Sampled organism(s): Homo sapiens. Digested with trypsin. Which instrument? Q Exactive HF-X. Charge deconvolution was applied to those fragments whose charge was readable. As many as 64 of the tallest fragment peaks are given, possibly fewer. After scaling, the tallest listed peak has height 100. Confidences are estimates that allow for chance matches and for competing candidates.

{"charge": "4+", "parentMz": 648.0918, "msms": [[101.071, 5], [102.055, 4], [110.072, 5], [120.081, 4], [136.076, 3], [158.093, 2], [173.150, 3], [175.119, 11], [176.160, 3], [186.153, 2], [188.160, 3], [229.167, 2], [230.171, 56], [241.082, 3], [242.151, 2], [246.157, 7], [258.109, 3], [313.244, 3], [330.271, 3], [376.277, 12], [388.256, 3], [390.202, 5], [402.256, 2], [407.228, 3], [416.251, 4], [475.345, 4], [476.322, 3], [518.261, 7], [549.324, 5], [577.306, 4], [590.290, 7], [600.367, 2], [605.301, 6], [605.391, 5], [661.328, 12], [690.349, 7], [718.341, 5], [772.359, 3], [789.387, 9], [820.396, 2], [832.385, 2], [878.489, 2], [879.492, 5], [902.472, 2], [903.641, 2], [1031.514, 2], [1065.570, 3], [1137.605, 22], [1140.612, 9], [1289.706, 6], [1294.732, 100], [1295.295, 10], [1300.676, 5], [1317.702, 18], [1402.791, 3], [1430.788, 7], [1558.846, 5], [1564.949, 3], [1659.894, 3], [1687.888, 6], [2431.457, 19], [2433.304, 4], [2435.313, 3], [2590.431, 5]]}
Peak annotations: Imm-Q = 101.071, Imm-E = 102.055, y1-17 = 158.093, y1 = 175.119, intact tag = 230.171, y2 = 246.157, b1 = 390.202, b2 = 518.261, y5 = 590.290, internal NQK(tmt) = 600.367, y6 = 661.328, a4 = 690.349, b4 = 718.341, y7-17 = 772.359, y7 = 789.387, b5 = 832.385, y13^2 = 879.492, y8 = 902.472, y9 = 1031.514, a7 = 1289.706, b7-17 = 1300.676, b7 = 1317.702, a8 = 1402.791, b8 = 1430.788, b9 = 1558.846, a10 = 1659.894, b10 = 1687.888
Possible peptides:
1. (tmt)-C(cam)QEANQK(tmt)IQELQASQEAR | 0.99
Chemical formula: C101[13C]8H183N31[15N]2O37S
Theoretical neutral mass: 2588.3382 Da
Error: -0.1 ppm
Matched intensity: 43%
Backbone bonds with an ion: 13 of 17
Protein: Mitotic spindle assembly checkpoint protein MAD1 (MAD1L1, Q9Y6D9)
Protein positions: 201-218
Protein's organism: Homo sapiens